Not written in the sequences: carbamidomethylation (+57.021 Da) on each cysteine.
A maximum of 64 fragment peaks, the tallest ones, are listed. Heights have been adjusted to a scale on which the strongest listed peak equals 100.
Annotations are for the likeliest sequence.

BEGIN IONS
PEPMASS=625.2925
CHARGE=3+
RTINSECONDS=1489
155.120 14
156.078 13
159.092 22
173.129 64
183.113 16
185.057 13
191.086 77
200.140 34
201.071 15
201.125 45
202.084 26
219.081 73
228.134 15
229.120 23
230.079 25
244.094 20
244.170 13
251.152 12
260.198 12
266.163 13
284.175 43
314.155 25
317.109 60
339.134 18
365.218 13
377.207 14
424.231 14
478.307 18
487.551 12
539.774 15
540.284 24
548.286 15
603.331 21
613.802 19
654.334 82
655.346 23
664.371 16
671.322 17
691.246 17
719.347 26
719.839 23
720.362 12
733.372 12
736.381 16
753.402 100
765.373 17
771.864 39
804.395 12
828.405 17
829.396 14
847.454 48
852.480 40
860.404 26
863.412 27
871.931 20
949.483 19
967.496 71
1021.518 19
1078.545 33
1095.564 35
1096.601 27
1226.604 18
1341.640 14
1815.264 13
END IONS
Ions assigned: 284.175 -> y2, 540.284 -> y4, 654.334 -> y5, 753.402 -> y6, 377.207 -> y6^2, 852.480 -> y7, 967.496 -> y8, 1095.564 -> y9, 548.286 -> y9^2, 1226.604 -> y10, 613.802 -> y10^2, 1341.640 -> y11, 671.322 -> y11^2, 771.864 -> y13^2, 828.405 -> y14^2, 871.931 -> y15^2, 219.081 -> b2, 266.163 -> y2-H2O, 736.381 -> y6-NH3, 949.483 -> y8-H2O, 1078.545 -> y9-NH3, 539.774 -> y9-NH3^2, 719.347 -> y12-H2O^2, 719.839 -> y12-NH3^2, 863.412 -> y15-NH3^2, 201.071 -> b2-H2O, 314.155 -> b3-H2O, 191.086 -> a2, 173.129 -> int. SI-CO, 183.113 -> int. SI-H2O, 201.125 -> int. SI, 202.084 -> int. SN, 230.079 -> int. ND, 244.094 -> int. QD
Matches:
  MSISNDMQDVVNQQHK [very strong, 99%]
Elemental formula: C75H124N24O28S2
Mass error: +5.2 ppm
Share of listed intensity explained: 66%
Backbone bonds with an ion: 12 of 15
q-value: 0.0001
Neutral mass: 1872.856 Da

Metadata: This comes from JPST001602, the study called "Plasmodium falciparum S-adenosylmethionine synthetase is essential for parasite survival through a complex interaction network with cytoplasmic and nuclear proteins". Experimental condition: organism: Plasmodium falciparum; strain: NF54; extract: streptavidin pull-down of biotinylated proteins; method: nanoLC-MS/MS Orbitrap Exploris 480 DDA positive mode. Enzyme used for proteolysis: trypsin. Fragmentation type: HCD.